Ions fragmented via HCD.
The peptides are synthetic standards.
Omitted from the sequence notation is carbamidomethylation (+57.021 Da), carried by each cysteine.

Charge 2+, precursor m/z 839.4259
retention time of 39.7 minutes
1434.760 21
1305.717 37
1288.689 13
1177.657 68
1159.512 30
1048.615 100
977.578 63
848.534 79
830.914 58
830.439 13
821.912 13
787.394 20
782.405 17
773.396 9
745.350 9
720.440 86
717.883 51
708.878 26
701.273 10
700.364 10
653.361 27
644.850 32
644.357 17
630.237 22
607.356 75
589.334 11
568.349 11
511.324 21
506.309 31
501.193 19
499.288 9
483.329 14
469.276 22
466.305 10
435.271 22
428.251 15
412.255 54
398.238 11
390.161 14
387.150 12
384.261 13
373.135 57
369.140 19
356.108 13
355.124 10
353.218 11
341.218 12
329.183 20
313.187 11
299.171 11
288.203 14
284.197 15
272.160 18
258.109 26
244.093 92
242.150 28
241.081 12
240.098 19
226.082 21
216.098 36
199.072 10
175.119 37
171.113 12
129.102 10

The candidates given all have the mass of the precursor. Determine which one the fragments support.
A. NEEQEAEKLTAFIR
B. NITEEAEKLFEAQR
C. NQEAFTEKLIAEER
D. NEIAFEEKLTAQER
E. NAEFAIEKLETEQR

NEEQEAEKLTAFIR (A). Matching the b and y ions to the spectrum gives 21 for A, 3 for B, 2 for C, 5 for D and 2 for E.

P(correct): 99%
Fragment annotation: 175.119 -> y(1); 216.098 -> a(2); 226.082 -> b(2)-H2O; 240.098 -> internal EQ-H2O; 244.093 -> b(2); 258.109 -> internal EQ; 288.203 -> y(2); 329.183 -> internal AEK; 355.124 -> b(3)-H2O; 356.108 -> b(3)-NH3; 369.140 -> internal EEQ-H2O; 373.135 -> b(3); 387.150 -> internal EEQ; 435.271 -> y(3); 501.193 -> b(4); 506.309 -> y(4); 589.334 -> y(10)^2+; 607.356 -> y(5); 630.237 -> b(5); 644.357 -> y(11)-H2O^2+; 644.850 -> y(11)-NH3^2+; 653.361 -> y(11)^2+; 701.273 -> b(6); 708.878 -> y(12)-H2O^2+; 717.883 -> y(12)^2+; 720.440 -> y(6); 773.396 -> y(13)-H2O^2+; 782.405 -> y(13)^2+; 830.914 -> p-NH3^2+; 848.534 -> y(7); 977.578 -> y(8); 1048.615 -> y(9); 1177.657 -> y(10); 1288.689 -> y(11)-NH3; 1305.717 -> y(11); 1434.760 -> y(12)